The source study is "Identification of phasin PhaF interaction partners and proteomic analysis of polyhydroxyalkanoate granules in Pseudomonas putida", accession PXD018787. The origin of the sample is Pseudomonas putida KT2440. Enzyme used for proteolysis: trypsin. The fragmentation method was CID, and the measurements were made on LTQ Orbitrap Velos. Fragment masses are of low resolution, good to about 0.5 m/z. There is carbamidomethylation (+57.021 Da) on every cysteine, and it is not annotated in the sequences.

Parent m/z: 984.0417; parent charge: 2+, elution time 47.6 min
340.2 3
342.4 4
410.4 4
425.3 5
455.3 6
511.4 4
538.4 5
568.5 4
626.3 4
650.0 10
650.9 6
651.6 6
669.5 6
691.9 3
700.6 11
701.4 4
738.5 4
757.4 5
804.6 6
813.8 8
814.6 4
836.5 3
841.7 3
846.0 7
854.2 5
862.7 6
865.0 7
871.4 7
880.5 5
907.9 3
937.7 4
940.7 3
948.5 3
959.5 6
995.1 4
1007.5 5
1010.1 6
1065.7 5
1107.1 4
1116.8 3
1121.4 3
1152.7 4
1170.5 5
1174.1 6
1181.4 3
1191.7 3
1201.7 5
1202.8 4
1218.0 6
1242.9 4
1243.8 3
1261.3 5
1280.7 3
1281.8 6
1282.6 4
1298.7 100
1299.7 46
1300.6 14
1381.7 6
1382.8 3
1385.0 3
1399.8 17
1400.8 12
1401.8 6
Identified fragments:
1298.7  y(12)
1299.7  y(12) M+1
1399.8  y(13)
1400.8  y(13) M+1
700.6  y(13)²⁺
650.0  y(12)²⁺
813.8  y(15)²⁺
959.5  y(8)
1281.8  y(12)-NH3
669.5  b(6)
455.3  b(4)
1381.7  y(13)-H2O
651.6  b(6)-H2O
1201.7  y(11)
937.7  b(9)
1282.6  y(12)-NH3 M+1
738.5  a(7)
1202.8  y(11) M+1
568.5  b(5)
342.4  b(3)
1280.7  y(12)-H2O
Suggested sequence: LIDLLTPGNANAEEQLKK - almost certain, 99%
Elemental formula: C86H147N23O29
Calculated mass: 1966.0735 Da
Precursor mass error: -2.4 ppm
Intensity explained: 57%
Bond coverage: 7 of 17
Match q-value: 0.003
From protein: Potassium binding protein Kbp (ygaU, Q88R76)
Protein positions: 14-31
Stretches of unproven order: L1-D3, G8-N9, N11-K18